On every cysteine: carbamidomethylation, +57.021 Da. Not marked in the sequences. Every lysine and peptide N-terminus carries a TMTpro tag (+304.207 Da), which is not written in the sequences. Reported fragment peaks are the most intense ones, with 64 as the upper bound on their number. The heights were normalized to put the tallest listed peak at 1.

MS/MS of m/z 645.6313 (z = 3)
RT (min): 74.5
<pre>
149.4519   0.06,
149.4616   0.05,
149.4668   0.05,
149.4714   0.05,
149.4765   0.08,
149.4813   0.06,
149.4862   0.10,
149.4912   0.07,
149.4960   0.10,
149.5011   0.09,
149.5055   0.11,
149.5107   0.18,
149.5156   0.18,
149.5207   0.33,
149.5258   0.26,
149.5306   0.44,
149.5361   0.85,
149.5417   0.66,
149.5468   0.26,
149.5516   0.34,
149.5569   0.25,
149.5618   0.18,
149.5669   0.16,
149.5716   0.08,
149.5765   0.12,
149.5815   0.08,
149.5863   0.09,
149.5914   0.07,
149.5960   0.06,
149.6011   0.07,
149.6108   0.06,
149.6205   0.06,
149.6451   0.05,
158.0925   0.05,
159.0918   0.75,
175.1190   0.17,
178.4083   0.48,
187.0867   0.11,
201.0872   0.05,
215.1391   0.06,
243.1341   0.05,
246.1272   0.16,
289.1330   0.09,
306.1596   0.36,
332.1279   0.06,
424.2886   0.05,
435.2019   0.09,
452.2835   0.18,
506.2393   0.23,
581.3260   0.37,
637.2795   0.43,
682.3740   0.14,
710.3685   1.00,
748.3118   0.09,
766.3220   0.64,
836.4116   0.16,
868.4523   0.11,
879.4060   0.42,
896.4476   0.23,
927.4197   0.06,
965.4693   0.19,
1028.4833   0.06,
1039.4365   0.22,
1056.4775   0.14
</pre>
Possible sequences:
1) FEEWCIEMAEMR, probability 99%
Mods: only the fixed ones
Molecular formula: C78[13C]7H128N18[15N]2O25S3
Bond coverage: 11 of 11
Species: Homo sapiens
Observed mass: 1933.872 Da
Order not fixed by the main ion series: none
Fragment matches:
710.3685	b3
159.0918	W immonium
766.3220	y6
637.2795	y5
879.4060	y7
581.3260	b2
306.1596	y2
896.4476	b4
506.2393	y4
1039.4365	y8
452.2835	b1
175.1190	y1
1056.4775	b5
682.3740	a3
868.4523	a4
435.2019	y3
289.1330	y2-NH3
748.3118	y6-H2O
1028.4833	a5
332.1279	int EMA
215.1391	int IE-CO
243.1341	int IE
424.2886	a1
201.0872	int AE
158.0925	y1-NH3

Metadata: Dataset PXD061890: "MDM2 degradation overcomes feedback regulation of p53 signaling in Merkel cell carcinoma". The sample material stems from Homo sapiens. Digest: trypsin. Data were collected with HCD fragmentation on Orbitrap Fusion Lumos.